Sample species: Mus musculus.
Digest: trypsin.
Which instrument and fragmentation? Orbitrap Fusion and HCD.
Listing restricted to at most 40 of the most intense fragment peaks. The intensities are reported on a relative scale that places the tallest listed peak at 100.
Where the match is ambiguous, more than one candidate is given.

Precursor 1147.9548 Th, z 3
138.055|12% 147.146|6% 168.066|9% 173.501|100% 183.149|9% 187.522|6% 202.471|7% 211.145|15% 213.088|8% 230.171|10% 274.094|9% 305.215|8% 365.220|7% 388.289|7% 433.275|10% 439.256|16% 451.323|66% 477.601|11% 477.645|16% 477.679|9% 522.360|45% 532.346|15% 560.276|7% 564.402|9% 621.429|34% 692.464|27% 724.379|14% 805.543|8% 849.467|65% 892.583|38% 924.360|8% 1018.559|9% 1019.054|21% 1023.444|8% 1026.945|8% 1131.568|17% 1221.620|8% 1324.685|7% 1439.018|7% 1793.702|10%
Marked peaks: 451.323: y1 +K[+304.2071], 522.360: y2 +A, 621.429: y3 +V, 692.464: y4 +A, 805.543: y5 +L, 892.583: y6 +S, 433.275: b1 +[+304.2071]-Q, 532.346: b2 +V, 849.467: b5 +STE, 183.149: internal PI-CO, 211.145: internal PI, 213.088: internal DP, 439.256: internal DPIL, 305.215: whole tag
Putative peptide: [+304.2071]-QVSTEPSSTSSSSSDPILDLNISLAVAK[+304.2071], 90%
Modifications: a TMTpro tag on the N-terminus and a TMTpro tag on K28
Formula: C135[13C]14H251N33[15N]4O54
Calculated monoisotopic mass: 3440.8383 Da
Precursor error: +1.2 ppm
Bonds covered: 9 of 27
Taxon: Mus musculus
Neutral mass: 3440.843 Da
Residues the ladder does not order: S3-E5, P6-I22